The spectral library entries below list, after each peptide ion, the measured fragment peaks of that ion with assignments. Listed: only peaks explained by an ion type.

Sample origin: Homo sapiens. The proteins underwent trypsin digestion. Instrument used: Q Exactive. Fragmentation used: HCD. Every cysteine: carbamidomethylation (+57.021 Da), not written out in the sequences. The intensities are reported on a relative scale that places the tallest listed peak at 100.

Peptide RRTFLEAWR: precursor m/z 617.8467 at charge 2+
(86.097,61) L/I immonium
(102.055,13) E immonium
(112.087,25) R-NH3 immonium
(120.081,32) F immonium
(157.108,19) y1-H2O
(158.092,18) y1-NH3
(159.092,44) W immonium
(175.119,96) y1
(344.170,12) y2-NH3
(402.231,11) b6++
(432.234,29) y3
(531.281,9) y8-NH3++
(539.793,37) y8++
(608.840,14) precursor-H2O++
(609.334,100) precursor-NH3++
(786.428,12) b6-NH3
(857.469,9) b7-NH3
(904.461,8) y7-H2O
(922.482,17) y7
Certainty: 98%